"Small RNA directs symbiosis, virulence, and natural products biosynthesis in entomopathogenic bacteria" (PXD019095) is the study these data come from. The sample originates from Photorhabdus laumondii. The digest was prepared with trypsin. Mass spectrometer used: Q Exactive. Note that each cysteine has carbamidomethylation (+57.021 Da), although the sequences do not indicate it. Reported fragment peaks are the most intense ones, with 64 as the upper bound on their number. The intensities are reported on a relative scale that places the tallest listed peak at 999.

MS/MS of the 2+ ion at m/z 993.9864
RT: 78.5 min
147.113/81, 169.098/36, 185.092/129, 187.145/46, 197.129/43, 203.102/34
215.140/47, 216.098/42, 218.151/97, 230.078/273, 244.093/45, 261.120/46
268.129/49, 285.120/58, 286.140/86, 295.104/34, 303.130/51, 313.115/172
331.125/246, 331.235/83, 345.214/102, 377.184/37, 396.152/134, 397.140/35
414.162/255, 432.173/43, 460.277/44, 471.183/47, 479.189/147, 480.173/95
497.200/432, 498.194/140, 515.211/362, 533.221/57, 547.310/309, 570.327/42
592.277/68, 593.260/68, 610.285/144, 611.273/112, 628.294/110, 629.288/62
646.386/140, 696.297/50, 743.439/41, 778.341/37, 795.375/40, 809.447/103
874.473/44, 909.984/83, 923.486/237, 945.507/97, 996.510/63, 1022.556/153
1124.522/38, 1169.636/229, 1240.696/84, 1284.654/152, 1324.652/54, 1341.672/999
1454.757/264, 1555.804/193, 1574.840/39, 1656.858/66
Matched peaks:
147.113  y1
185.092  int(TT-H2O)
187.145  int(TI-CO)
197.129  int(TI-H2O)
203.102  int(TT)
215.140  int(TI)
216.098  int(NT)
218.151  y2
230.078  b2
286.140  int(IGD)
303.130  a3
313.115  b3-H2O
331.125  b3
331.235  y3
377.184  int(VNY)
414.162  b4-H2O
432.173  b4
460.277  y4
515.211  b5-H2O
533.221  b5
547.310  y5
628.294  b6-H2O
629.288  b6-H2O 13C
809.447  y7
923.486  y8
1022.556  y9
1284.654  y11
1324.652  y12-NH3
1341.672  y12
1454.757  y13
1555.804  y14
1656.858  y15
Likeliest peptide: DNTTTIGDFVNYVSELAK 99%
PTMs: none | Calculated mass: 1985.9582 Da | Mass error: +0.0 ppm | Explained intensity: 64% | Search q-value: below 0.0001 | Protein's organism: Photorhabdus laumondii | Measured neutral mass: 1985.958 Da | Residues the ladder does not order: D1-N2, D8-F9, Y12-V13